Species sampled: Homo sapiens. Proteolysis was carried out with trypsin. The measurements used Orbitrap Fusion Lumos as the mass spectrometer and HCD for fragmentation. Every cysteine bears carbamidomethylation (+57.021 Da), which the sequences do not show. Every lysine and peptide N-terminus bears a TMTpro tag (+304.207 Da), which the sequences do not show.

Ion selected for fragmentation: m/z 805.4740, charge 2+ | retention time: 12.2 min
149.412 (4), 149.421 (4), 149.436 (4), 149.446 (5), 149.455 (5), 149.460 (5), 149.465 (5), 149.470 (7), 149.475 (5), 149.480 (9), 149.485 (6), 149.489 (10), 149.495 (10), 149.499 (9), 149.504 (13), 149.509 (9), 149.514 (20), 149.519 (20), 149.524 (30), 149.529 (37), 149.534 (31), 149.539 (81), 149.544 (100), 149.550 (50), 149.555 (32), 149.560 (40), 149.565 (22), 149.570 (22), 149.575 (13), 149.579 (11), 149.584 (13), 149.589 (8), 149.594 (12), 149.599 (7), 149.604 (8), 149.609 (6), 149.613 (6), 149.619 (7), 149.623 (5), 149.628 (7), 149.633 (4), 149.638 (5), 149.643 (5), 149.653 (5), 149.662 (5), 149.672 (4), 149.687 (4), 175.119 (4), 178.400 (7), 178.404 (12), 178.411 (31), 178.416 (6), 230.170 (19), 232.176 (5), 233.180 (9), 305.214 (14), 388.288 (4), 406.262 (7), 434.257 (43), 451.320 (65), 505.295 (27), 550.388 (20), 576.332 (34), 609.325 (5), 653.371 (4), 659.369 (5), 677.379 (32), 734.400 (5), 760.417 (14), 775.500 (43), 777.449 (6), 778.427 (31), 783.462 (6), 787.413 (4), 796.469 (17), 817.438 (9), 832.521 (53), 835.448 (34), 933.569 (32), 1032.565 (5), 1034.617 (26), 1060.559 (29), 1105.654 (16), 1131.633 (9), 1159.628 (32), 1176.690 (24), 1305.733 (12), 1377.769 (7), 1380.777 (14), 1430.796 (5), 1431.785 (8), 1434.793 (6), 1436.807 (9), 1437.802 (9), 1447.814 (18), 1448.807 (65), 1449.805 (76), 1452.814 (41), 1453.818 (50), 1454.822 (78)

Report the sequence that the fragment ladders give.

The neutral mass calculated from the precursor m/z 805.4740 and charge 2+ is 1608.933 Da.

y ladder (C-terminus first), start = water + proton (19.018):
y1 451.320: +432.302 = K(+304.21)
y2 550.388: +99.068 = V
y4 775.500: +225.112 = a gap that could be P + Q
y5 832.521: +57.021 = G
y6 933.569: +101.048 = T
y7 1034.617: +101.048 = T
y8 1105.654: +71.037 = A
y9 1176.690: +71.036 = A
Last y ion to whole peptide (MH+): 433.25 = E with the terminal +304.21

b-ion series, N-terminus onward, starting at 1.007 (a proton):
b1 434.257: +433.250 = E with the terminal +304.21
b2 505.295: +71.038 = A
b3 576.332: +71.037 = A
b4 677.379: +101.047 = T
b5 778.427: +101.048 = T
b6 835.448: +57.021 = G
b8 1060.559: +225.111 = a gap that could be P + Q
b9 1159.628: +99.069 = V
Last b ion to whole peptide (MH+, less water): 432.30 = K(+304.21)

What the steps support is EAATTG[225.111]VK; they leave the rest open.

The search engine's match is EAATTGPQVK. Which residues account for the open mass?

225.111 = PQ (calculated 225.111)
Calculated mass 1608.933 Da; observed 1608.933 Da.

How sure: 0.99
Fragment matches:
305.214	cleaved tag
406.262	a1+
434.257	b1+
451.320	y1+
505.295	b2+
550.388	y2+
576.332	b3+
659.369	b4-H2O+
677.379	b4+
760.417	b5-H2O+
775.500	y4+
778.427	b5+
796.469	prec-H2O++
817.438	b6-H2O+
832.521	y5+
835.448	b6+
933.569	y6+
1032.565	a8+
1034.617	y7+
1060.559	b8+
1105.654	y8+
1131.633	a9+
1159.628	b9+
1176.690	y9+